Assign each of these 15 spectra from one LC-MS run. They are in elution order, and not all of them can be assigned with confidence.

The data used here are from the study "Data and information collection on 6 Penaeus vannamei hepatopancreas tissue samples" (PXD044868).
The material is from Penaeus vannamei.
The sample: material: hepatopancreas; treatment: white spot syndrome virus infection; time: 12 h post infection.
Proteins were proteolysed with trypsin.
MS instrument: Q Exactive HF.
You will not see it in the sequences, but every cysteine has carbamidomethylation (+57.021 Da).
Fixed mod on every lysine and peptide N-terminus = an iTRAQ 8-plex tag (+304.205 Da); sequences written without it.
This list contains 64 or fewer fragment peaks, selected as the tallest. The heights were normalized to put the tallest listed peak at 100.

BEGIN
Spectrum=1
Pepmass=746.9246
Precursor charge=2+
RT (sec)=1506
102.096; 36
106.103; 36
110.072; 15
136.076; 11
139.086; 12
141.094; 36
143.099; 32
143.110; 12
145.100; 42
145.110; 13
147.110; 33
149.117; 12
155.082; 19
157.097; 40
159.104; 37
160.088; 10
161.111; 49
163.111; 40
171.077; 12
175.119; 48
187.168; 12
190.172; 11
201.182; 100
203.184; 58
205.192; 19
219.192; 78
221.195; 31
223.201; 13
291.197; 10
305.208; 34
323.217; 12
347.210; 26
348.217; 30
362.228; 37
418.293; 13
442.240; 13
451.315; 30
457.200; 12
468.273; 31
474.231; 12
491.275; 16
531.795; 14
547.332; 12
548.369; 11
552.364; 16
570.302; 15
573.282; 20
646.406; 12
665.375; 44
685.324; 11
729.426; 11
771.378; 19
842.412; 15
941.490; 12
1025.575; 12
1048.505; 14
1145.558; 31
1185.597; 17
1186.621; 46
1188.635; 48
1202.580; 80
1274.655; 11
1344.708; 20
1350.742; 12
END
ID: YSTDAVTK (0.90)
PTMs: only the fixed ones; Molecular formula: C52[13C]14H109N15[15N]2O21; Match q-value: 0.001
Peak identities: tag ion = 305.208, b1 = 468.273, y1 = 451.315, b4 = 771.378, y2 = 552.364, b5 = 842.412, b6 = 941.490, y7 = 1025.575, Imm-Y = 136.076

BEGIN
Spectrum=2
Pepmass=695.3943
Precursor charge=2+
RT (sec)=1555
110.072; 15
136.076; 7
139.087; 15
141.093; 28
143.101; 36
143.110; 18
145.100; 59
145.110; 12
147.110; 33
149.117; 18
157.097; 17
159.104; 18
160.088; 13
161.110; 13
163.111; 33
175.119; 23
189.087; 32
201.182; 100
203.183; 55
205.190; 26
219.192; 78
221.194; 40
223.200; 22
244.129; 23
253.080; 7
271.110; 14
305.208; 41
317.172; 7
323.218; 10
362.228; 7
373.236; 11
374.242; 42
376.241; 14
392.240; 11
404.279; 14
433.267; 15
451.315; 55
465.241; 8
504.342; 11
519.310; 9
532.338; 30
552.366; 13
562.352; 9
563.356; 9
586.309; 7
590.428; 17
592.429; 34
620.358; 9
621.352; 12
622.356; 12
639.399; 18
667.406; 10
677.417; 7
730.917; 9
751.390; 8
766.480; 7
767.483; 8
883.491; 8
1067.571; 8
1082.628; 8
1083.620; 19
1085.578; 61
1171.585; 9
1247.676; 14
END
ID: VDTMTSK (0.90)
PTMs: only the fixed ones; Molecular formula: C45[13C]14H104N14[15N]2O19S; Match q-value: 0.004; Protein: Minor histocompatibility antigen H13 (C7M84_017150, A0A423SL87)
Peak identities: y1 = 451.315, y3 = 639.399, b1 = 404.279, b3 = 620.358, b2 = 519.310, b4 = 751.390

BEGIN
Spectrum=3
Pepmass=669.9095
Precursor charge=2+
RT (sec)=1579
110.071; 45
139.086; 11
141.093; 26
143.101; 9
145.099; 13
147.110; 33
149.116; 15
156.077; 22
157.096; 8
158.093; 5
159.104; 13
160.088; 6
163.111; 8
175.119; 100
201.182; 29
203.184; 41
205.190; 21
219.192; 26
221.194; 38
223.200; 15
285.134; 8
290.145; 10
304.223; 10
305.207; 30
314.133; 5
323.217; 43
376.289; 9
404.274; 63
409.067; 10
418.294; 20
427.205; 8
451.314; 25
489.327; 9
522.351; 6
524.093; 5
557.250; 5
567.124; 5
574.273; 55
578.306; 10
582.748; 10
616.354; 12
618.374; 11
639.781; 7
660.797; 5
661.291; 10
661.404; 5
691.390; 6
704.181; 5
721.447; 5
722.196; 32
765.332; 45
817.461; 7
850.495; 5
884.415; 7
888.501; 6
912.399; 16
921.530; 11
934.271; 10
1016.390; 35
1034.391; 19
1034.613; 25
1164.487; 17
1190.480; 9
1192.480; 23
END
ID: LAEAQAK (0.90)
PTMs: only the fixed ones; Molecular formula: C45[13C]14H103N15[15N]2O17; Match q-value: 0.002
Peak identities: y1 = 451.314, b1 = 418.294, b3 = 618.374, y6 = 921.530, b2 = 489.327, b5 = 817.461, y2 = 522.351, b6 = 888.501, prec-NH3++ = 661.404, y5 = 850.495, y4 = 721.447

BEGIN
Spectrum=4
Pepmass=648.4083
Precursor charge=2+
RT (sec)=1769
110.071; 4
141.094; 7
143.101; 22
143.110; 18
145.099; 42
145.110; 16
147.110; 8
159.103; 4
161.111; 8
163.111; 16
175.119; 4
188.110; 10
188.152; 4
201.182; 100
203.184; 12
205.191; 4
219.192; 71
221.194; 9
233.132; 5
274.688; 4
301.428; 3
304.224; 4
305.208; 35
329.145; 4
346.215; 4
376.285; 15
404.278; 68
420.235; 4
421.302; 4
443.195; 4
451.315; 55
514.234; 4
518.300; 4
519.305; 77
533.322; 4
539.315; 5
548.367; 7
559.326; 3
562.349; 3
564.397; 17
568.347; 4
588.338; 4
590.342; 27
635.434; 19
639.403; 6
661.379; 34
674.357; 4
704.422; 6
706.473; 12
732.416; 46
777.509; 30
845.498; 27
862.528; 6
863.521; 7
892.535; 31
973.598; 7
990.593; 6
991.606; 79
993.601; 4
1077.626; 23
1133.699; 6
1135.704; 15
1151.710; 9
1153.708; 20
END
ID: VDAAALK (0.99)
PTMs: only the fixed ones; Molecular formula: C44[13C]14H102N14[15N]2O16; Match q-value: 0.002; Protein: Carboxypeptidase (C7M84_002022, A0A423TS39)
Peak identities: b2 = 519.305, b1 = 404.278, y1 = 451.315, b5 = 732.416, tag ion = 305.208, b4 = 661.379, y6 = 892.535, y5 = 777.509, b3 = 590.342, b6 = 845.498, y3 = 635.434, y2 = 564.397, a1 = 376.285, y4 = 706.473, prec-H2O++ = 639.403, a5 = 704.422, internal DAAA = 329.145, a3 = 562.349

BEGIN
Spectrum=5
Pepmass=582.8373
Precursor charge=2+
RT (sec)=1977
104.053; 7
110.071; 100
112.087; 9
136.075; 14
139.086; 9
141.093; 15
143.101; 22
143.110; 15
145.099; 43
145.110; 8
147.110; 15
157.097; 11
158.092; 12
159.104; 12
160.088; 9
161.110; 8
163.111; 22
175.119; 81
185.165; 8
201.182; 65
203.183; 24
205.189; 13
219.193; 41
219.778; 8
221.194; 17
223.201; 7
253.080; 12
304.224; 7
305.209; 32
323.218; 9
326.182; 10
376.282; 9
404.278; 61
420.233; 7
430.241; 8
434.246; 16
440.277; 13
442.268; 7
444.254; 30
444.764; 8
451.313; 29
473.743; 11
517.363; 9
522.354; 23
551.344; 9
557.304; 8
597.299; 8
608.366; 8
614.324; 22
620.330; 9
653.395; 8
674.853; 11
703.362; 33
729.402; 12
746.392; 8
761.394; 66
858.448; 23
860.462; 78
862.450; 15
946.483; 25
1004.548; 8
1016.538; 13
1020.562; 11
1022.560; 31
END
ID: VFGPGVER (0.90)
PTMs: only the fixed ones; Molecular formula: C46[13C]7H85N14[15N]O14; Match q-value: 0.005; Protein: Putative filamin-A isoform X3 (C7M84_021887, A0A423U897)
Peak identities: y1 = 175.119, y7 = 761.394, b1 = 404.278, y6 = 614.324, y1-NH3 = 158.092, b2 = 551.344, a1 = 376.282, Imm-R-NH3 = 112.087, y5 = 557.304, y6-NH3 = 597.299, b3 = 608.366

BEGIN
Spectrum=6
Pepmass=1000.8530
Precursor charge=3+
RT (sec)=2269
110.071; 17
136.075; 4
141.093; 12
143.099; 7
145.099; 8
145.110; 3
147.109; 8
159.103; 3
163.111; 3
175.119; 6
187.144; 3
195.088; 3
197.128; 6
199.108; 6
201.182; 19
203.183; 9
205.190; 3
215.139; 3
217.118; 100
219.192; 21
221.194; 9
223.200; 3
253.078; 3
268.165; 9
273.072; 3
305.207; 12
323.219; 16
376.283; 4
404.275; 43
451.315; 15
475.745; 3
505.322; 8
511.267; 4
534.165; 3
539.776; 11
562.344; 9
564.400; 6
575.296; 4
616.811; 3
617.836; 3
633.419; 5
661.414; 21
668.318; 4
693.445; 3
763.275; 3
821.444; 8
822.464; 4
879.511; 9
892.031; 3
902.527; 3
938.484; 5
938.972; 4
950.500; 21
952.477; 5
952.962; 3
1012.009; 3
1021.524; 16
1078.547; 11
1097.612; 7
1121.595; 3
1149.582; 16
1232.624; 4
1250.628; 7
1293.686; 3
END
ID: ITAVTTSGEEMIGDGHFAGEEIK (0.90)
PTMs: only the fixed ones; Molecular formula: C116[13C]14H210N32[15N]2O44S; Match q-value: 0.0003; Protein: Spectrin alpha chain (C7M84_018870, A0A3R7LUE4)
Peak identities: Imm-H = 110.071, y1 = 451.315, y5 = 879.511, y7 = 1097.612, y2 = 564.400, b16++ = 952.477, y21-H2O++ = 1232.624, y8++ = 617.836, b10 = 1293.686, y16++ = 1012.009, y3 = 693.445

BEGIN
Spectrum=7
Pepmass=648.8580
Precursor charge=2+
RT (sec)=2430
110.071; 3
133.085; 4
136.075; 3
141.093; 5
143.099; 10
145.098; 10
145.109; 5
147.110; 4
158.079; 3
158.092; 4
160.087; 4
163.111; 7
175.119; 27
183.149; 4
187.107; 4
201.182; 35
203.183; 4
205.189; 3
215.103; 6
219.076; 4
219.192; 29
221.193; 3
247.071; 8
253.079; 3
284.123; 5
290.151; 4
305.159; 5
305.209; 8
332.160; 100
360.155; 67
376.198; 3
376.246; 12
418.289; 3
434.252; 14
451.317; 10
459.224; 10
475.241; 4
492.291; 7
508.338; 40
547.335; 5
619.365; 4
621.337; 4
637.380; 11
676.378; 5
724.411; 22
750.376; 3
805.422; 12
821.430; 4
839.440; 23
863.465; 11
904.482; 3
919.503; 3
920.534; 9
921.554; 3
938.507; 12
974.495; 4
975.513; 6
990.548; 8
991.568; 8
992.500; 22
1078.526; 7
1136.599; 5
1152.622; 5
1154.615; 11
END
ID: ELEEVAFR (0.99)
PTMs: only the fixed ones; Molecular formula: C51[13C]7H93N14[15N]O18; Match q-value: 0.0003; Protein: Putative transport and Golgi organization protein 1 (C7M84_009288, A0A3R7QMM2)
Peak identities: y1 = 175.119, b1 = 434.252, b4 = 805.422, y7 = 863.465, tag ion = 305.209, y4 = 492.291, b6 = 975.513, b3 = 676.378, b2 = 547.335, y2-NH3 = 305.159, y5 = 621.337, y1-NH3 = 158.092, y6 = 750.376, b5 = 904.482, y3-NH3 = 376.198

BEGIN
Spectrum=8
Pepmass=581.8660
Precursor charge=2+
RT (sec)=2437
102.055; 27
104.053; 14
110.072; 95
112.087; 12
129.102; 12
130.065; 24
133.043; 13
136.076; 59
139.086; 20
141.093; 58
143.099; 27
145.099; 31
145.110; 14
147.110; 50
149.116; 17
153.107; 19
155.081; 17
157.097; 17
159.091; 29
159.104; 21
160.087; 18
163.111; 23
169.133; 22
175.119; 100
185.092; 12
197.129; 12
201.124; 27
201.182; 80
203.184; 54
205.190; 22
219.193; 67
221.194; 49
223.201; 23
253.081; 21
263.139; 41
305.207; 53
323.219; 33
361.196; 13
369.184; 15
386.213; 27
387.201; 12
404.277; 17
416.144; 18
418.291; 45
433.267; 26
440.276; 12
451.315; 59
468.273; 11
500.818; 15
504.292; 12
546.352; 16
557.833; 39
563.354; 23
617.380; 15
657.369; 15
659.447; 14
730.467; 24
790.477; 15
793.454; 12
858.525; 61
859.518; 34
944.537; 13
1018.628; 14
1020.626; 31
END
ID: QLIMVVR (0.90)
PTMs: only the fixed ones; Molecular formula: C45[13C]7H95N14[15N]O12S; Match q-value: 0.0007
Peak identities: y1 = 175.119, b1 = 433.267, y6 = 730.467, b2 = 546.352, y5 = 617.380, b4 = 790.477, Imm-M = 104.053, b3 = 659.447, Imm-R-NH3 = 112.087, y4 = 504.292

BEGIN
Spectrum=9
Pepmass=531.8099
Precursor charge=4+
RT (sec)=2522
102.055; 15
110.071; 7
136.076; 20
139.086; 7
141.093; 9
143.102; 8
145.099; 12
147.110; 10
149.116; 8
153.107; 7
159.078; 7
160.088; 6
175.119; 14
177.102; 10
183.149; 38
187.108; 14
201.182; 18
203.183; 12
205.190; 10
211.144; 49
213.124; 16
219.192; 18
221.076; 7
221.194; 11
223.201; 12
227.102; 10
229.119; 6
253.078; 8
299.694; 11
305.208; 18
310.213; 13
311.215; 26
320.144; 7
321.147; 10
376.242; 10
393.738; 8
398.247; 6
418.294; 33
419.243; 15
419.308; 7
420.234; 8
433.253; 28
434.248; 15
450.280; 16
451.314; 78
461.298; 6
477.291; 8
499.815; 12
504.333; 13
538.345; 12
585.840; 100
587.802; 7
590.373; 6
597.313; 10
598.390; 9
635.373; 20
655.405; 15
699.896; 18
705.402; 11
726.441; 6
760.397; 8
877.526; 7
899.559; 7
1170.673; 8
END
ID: REPVIVGDVEAGFK (0.99)
PTMs: only the fixed ones; Molecular formula: C82[13C]14H158N24[15N]2O27; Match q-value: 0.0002; Protein: Xanthine dehydrogenase (C7M84_013571, A0A3R7NW33)
Peak identities: b8++ = 585.840, y1 = 451.314, b9++ = 635.373, b10++ = 699.896, b5++ = 450.280, y5-H2O++ = 419.243, Imm-E = 102.055, y3 = 655.405, internal PVI = 310.213, b6++ = 499.815, y2++ = 299.694, y2 = 598.390, b4++ = 393.738, b8 = 1170.673, b5 = 899.559, y4 = 726.441

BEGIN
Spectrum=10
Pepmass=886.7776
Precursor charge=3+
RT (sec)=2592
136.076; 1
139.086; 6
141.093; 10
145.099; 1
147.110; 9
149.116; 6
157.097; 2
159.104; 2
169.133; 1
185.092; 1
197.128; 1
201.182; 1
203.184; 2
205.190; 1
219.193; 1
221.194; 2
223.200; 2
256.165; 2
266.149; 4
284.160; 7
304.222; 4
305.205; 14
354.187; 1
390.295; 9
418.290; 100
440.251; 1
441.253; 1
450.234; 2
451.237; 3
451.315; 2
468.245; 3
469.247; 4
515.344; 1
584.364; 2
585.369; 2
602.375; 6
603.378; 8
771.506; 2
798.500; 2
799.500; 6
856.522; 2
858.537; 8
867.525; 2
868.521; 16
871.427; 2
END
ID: SMQGYPFNPCLTESQYK (0.60); else none of these (0.40)
Peak identities: b5 = 871.427, y1 = 451.315, Imm-Y = 136.076

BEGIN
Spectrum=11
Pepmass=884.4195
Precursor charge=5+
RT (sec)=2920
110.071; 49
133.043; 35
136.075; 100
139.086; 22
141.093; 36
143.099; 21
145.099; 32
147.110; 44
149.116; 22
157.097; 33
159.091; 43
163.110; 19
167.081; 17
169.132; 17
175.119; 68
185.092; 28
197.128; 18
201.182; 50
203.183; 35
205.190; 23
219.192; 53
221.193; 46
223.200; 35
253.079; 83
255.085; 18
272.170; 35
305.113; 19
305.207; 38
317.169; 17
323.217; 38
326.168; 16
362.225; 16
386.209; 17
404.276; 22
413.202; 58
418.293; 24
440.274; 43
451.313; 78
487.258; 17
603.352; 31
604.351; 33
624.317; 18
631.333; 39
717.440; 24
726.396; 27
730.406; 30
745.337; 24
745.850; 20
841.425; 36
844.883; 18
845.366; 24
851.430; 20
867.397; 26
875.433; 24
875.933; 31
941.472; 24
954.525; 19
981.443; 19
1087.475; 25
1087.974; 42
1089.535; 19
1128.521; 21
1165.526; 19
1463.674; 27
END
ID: YYVCVDTSGTGVLLPSIDPVECPDGQYFNDQHTNPR (0.90)
PTMs: only the fixed ones; Molecular formula: C186[13C]7H289N50[15N]O64S2; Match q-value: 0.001; Protein: Peritrophin-44-like protein (C7M84_008578, A0A423T995)
Peak identities: Imm-Y = 136.075, y1 = 175.119, internal PSID = 413.202, Imm-H = 110.071, a1 = 440.274, y18++ isotope = 1087.974, b2 = 631.333, Imm-C(cam) = 133.043, y2 = 272.170, a2 = 603.352, b3 = 730.406, y7 = 867.397, y18++ = 1087.475, y9 = 1128.521, y8 = 981.443, y5 = 624.317, y14++ = 844.883, y3 = 386.209, y4 = 487.258, internal IDP = 326.168

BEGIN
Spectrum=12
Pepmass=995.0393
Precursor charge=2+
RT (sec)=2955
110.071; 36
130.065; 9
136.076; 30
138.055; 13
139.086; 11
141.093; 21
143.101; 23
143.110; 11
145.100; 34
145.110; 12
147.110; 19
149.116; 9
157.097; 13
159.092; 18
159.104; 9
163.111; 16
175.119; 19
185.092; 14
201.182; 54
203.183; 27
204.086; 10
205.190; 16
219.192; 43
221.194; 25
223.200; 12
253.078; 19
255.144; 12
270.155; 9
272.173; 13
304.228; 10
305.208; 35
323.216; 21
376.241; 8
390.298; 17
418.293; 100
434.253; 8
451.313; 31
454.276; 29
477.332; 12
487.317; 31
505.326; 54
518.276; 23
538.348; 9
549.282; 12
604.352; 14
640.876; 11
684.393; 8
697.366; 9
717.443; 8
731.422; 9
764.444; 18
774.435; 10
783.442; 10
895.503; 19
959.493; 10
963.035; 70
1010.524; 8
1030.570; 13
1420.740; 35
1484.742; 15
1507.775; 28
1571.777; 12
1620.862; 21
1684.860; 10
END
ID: LSPELADVVGADVM(ox)PR (0.90)
PTMs: oxidation on M14; Molecular formula: C79[13C]7H145N22[15N]O28S; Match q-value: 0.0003; Protein: Activation factor subunit spp27 (C7M84_007448, A0A423TC50)
Peak identities: b1 = 418.293, prec-CH4SO++ = 963.035, b2 = 505.326, y14-CH4SO = 1420.740, b2-H2O = 487.317, y4-CH4SO = 454.276, y15-CH4SO = 1507.775, y4 = 518.276, y1 = 175.119, y9-CH4SO = 895.503, a1 = 390.298, y14 = 1484.742, y2 = 272.173, b7 = 1030.570, y2-NH3 = 255.144, y15 = 1571.777, a2 = 477.332, y9 = 959.493, b4 = 731.422, y7-CH4SO = 697.366, y10-CH4SO = 1010.524

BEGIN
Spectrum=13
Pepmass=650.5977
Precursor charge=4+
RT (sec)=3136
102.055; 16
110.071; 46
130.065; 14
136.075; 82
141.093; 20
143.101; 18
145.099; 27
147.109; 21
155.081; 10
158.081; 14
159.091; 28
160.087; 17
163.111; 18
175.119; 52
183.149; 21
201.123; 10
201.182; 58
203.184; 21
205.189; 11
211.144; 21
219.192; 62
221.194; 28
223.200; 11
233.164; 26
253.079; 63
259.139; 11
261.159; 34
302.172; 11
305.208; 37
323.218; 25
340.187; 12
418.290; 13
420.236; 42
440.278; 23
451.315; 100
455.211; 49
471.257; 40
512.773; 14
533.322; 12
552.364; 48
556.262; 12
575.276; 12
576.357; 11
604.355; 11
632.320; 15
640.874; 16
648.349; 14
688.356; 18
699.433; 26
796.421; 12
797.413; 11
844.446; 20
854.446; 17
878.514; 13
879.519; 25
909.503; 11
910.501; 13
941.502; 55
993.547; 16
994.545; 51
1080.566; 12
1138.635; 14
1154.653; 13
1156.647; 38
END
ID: YYGGESASITPLEDLFTK (0.60); else none of these (0.40)
Peak identities: y1 = 451.315, Imm-Y = 136.075, y2 = 552.364, y3 = 699.433, a1 = 440.278, b3 = 688.356, Imm-E = 102.055, y5-NH3 = 910.501

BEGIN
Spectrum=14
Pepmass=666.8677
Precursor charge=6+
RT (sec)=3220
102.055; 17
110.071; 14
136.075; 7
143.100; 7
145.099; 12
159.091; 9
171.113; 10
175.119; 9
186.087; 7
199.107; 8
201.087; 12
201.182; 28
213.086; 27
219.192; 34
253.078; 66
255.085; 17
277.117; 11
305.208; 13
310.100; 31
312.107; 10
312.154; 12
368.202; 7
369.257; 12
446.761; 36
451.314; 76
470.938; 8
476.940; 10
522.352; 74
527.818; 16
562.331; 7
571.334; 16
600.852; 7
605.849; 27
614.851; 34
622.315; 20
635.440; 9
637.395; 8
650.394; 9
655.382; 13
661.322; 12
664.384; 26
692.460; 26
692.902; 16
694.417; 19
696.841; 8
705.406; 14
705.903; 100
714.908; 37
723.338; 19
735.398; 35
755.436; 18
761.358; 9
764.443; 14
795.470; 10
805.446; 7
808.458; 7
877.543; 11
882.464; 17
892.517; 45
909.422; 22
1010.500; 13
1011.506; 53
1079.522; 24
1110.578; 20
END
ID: KSTESSVTVPDVPSIHDLFAEAEAGGAGLAK (0.90)
PTMs: only the fixed ones; Molecular formula: C155[13C]21H287N44[15N]3O57; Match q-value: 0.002
Peak identities: b8-H2O++ = 705.903, y1 = 451.314, y2 = 522.352, b8++ = 714.908, b6++ = 614.851, b6-H2O++ = 605.849, b7++ = 664.384, y4 = 692.460, b9-H2O++ = 755.436, Imm-E = 102.055, b5++ = 571.334, b4++ = 527.818, b9++ = 764.443, Imm-H = 110.071, b7-H2O++ = 655.382, tag ion = 305.208, b1++ = 369.257, internal VPD = 312.154, y7 = 877.543, y3 = 635.440, internal AGG = 186.087, b5-H2O++ = 562.331

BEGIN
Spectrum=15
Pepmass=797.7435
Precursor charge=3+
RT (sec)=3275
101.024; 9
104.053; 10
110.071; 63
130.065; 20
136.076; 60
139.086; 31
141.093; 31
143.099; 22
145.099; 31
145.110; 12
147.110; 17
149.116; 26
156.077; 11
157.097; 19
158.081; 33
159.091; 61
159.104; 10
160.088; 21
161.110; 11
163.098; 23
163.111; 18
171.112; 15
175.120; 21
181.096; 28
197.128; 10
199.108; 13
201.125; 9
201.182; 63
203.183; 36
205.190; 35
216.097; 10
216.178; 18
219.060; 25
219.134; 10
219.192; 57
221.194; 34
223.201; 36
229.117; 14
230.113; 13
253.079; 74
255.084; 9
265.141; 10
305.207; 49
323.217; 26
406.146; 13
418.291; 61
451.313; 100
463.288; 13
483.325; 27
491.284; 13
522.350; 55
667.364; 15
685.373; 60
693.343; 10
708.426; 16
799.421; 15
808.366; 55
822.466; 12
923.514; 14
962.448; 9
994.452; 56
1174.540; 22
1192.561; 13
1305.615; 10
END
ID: WSDDWPTIYTNWAK (0.99)
PTMs: only the fixed ones; Molecular formula: C99[13C]14H159N25[15N]2O30; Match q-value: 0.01; Protein: Putative macrophage mannose receptor 1-like (C7M84_018273, A0A423SHW6)
Peak identities: y1 = 451.313, Imm-W = 159.091, Imm-Y = 136.076, b5 = 994.452, y2 = 522.350, b4 = 808.366, tag ion = 305.207, b7-H2O = 1174.540, y3 = 708.426, y5 = 923.514, b1 = 491.284, a1 = 463.288, b7 = 1192.561, y4 = 822.466, b3 = 693.343, b8 = 1305.615